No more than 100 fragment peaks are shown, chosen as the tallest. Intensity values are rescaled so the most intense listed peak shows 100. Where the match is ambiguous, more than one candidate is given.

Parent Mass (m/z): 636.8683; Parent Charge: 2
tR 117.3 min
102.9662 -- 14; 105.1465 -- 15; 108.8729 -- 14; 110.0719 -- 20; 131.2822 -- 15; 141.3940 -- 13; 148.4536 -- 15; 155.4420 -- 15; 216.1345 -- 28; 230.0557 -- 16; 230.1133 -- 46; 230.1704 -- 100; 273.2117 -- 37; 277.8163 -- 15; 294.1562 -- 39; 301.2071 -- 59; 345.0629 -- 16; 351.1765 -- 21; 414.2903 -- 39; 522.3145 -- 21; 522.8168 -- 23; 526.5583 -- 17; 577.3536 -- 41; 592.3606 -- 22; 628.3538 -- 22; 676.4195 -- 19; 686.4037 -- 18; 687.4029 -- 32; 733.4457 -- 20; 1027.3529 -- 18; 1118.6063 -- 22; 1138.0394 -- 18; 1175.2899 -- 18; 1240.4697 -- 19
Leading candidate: [+229.1629]-AIYVGPGRPN
Reliability: 0.99
Monoisotopic mass: 1271.7189 Da
Mass error: +2.5 ppm
Bond coverage: 6 of 9
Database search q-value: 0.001
Protein match: Catechol O-methyltransferase (COMT, A0A5F9DRQ6)
Protein positions: 259-268
Taxon: Oryctolagus cuniculus
Neutral mass: 1271.722 Da
Peak labels:
m/z 230.1704: cleaved tag
m/z 301.2071: b1
m/z 230.1133: y2
m/z 577.3536: b3
m/z 414.2903: b2
m/z 273.2117: a1
m/z 522.8168: b8^2+ M+1
m/z 628.3538: parent-NH3^2+
m/z 522.3145: b8^2+
m/z 733.4457: b5
m/z 676.4195: b4

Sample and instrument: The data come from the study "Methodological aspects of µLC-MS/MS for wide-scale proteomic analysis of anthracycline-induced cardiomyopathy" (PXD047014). The biological source of the sample is Oryctolagus cuniculus. The sample: strain: New Zealand White; material: left ventricular myocardium; tmt channels: daunorubicin-treated and saline control, 3 animals each. The enzyme used for digestion was trypsin. Data were collected with HCD fragmentation on Q Exactive.